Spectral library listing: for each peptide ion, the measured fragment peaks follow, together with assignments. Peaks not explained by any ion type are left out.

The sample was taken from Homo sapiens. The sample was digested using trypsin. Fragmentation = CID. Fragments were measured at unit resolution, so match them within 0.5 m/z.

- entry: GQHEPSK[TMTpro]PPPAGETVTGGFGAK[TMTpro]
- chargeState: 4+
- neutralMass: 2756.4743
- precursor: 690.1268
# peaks
451.4 / 25 = y1 | 522.5 / 16 = y2 | 523.4 / 3 = y2 isotope | 579.5 / 32 = y3 | 580.4 / 7 = y3 isotope
640.4 / 13 = b16^3 | 659.3 / 18 = b17^3 | 664.6 / 2 = y11^2 | 678.5 / 14 = b18^3 | 721.5 / 17 = b19-H2O^3 or b19-NH3^3
727.4 / 100 = b19^3 | 746.5 / 45 = b20^3 | 770.2 / 61 = b21^3 | 783.6 / 5 = y5 | 840.7 / 5 = y6
841.6 / 2 = y6 isotope | 909.4 / 8 = b15^2 | 941.8 / 3 = y7
Certainty: high